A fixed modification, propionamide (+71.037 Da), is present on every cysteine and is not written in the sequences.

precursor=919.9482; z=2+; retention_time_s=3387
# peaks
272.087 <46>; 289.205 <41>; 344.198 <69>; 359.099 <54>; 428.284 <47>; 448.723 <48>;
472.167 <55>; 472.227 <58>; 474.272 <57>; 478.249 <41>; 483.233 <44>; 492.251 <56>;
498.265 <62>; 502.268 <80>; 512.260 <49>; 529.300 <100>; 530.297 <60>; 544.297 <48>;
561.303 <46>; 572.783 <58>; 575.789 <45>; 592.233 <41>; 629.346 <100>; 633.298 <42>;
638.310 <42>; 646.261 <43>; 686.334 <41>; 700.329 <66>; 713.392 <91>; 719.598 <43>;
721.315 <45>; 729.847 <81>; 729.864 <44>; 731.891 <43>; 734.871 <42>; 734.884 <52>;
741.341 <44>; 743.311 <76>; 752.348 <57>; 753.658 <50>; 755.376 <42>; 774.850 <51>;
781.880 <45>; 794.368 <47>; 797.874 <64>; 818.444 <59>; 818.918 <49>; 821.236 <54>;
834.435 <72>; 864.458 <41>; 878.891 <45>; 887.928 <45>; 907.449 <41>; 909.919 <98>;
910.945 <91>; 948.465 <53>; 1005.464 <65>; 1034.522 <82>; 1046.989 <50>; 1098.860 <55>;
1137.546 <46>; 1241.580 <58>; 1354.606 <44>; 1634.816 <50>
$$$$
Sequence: MLVASSSEAEPVEQFSK (50%)
Interpreted peaks:
344.198 b3
474.272 a5
492.251 y4-NH3
502.268 b5
638.310 y5
797.874 y15^2+
834.435 y7
910.945 precursor-H2O^2+
1005.464 b10
1034.522 y9

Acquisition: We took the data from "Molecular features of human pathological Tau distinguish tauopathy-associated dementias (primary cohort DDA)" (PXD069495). The biological source of the sample is Homo sapiens. Sample conditions: material: cerebral cortex; clinical group: Alzheimer disease; extract: sarkosyl-insoluble fraction. Proteins were digested with trypsin. Data acquired on timsTOF Pro.